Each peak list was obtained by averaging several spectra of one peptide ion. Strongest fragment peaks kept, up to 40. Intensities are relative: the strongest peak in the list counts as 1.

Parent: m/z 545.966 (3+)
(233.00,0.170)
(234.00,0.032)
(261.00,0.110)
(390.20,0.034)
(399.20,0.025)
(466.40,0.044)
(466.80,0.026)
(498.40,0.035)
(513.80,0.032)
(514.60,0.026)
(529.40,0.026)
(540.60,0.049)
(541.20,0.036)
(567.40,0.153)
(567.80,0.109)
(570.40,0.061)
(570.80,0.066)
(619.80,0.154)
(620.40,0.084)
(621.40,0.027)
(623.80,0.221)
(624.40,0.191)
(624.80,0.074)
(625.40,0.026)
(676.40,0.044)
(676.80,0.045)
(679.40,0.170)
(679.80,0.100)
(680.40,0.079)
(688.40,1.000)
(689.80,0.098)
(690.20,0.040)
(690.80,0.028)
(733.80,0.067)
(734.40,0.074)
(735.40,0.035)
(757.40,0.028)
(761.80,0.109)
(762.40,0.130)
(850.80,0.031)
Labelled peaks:
261.00	b2
390.20	b3
466.40	y8++
567.40	y10++
620.40	y5
621.40	y5 isotope
623.80	y11++
679.40	y12-H2O++
688.40	y12++
762.40	y13++
First choice: LFEISDVVLKDETK
Match confidence: 0.99
Modified residues: none
Elemental formula: C74H122N16O25
Calculated monoisotopic mass: 1634.8767 Da
Intensity explained: 51%
Bond coverage: 6 of 13
Stretches of unproven order: S5-D6, V7-L9, K10-K14

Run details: Sampled organism(s): Danio rerio. Fragmentation = CID. MS2 resolution: low (0.5 m/z tolerance).